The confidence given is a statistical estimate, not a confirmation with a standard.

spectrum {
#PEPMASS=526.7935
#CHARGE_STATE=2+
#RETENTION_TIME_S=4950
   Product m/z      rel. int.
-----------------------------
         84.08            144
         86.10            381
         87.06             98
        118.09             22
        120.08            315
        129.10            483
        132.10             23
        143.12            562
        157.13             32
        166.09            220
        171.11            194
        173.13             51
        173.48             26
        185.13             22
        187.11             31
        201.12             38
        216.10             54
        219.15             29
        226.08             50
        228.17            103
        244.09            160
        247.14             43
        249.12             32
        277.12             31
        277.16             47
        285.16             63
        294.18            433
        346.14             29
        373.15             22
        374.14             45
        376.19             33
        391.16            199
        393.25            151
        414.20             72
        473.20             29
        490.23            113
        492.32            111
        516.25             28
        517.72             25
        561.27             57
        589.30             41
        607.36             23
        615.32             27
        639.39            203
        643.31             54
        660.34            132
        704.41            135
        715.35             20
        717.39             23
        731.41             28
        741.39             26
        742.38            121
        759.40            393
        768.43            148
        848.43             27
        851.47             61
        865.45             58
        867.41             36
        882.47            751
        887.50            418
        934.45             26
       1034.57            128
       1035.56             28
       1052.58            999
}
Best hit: GLNEFVVKF [near certain]
Modified residues: none | Formula: C51H77N11O13 | Precursor mass error: +2.1 ppm | Intensity explained: 83% | Backbone bonds with an ion: 7 of 8 | Source protein: Ubiquitin-conjugating enzyme E2 H (UBE2H, P62256) | Protein positions: 30-38 | Residues whose order the peaks leave open: G1-L2
Annotated peaks: 166.09: y1 | 294.18: y2 | 393.25: y3 | 492.32: y4 | 639.39: y5 | 768.43: y6 | 882.47: y7 | 171.11: b2 | 285.16: b3 | 414.20: b4 | 561.27: b5 | 660.34: b6 | 759.40: b7 | 887.50: b8 | 277.16: y2-17 | 865.45: y7-17 | 643.31: b6-17 | 741.39: b7-18 | 742.38: b7-17 | 143.12: a2 | 731.41: a7 | 1052.58: precursor | 216.10: int(NE-28) | 219.15: int(FV-28) | 226.08: int(NE-18) | 228.17: int(VK) | 244.09: int(NE) | 247.14: int(FV) | 249.12: int(EF-28) | 277.12: int(EF) | 373.15: int(NEF-18) | 376.19: int(EFV) | 391.16: int(NEF) | 490.23: int(NEFV) | 84.08: Imm-K-17 | 86.10: Imm-L/I | 87.06: Imm-N | 120.08: Imm-F

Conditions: Taxon: Homo sapiens. Sample conditions: run type: fraction series; strain: SK-N-MC expressing HLA-A*02:01; material: cells; health: Ewing sarcoma; treatment: untreated; extract: HLA class I peptides (bb7.2 immunoprecipitation); fraction: 3. Prep note: protease digestion skipped. What were the spectra measured on? Orbitrap Fusion.